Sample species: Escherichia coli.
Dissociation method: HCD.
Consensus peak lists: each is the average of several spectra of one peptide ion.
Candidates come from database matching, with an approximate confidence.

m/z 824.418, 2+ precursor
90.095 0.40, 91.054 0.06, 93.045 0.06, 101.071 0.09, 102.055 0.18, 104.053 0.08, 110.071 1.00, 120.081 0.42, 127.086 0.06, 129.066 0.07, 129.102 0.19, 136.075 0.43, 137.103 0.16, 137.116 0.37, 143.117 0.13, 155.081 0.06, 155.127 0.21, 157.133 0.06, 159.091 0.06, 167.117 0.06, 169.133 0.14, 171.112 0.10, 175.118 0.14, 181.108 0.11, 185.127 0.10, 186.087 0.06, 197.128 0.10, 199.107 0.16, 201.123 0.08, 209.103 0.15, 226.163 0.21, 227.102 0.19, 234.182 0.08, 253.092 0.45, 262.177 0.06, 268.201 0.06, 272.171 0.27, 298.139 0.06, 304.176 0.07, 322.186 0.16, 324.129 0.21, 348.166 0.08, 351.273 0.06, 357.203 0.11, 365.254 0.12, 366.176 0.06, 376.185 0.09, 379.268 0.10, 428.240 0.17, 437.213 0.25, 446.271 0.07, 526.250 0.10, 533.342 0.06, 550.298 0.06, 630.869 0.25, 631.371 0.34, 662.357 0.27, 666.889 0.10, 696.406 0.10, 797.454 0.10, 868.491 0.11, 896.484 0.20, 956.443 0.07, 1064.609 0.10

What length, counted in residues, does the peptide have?
15 residues in total.

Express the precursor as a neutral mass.
The m/z less the proton mass (1.00728), all multiplied by 2, is 1646.821 Da.

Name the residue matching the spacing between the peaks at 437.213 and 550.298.
The interval measures 113.085 and matches leucine or isoleucine (L/I), residue mass 113.084.

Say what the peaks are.
155.13	y1
226.16	y2
357.20	y3
428.24	y4
185.13	b2
322.19	b3
437.21	b4
550.30	b5
137.12	y1-H2O
167.12	b2-H2O
304.18	b3-H2O
956.44	b9-H2O
157.13	a2
324.13	internal AHD
366.18	internal HDI
104.05	immonium M
110.07	immonium H
120.08	immonium F
136.08	immonium Y

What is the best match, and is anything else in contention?
1. IAHDISSYSFVAMAK[Label:13C(6)15N(2)] (prob. 0.99)

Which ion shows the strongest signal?
You are looking at immonium H at m/z 110.071, which corresponds to the immonium ion of histidine.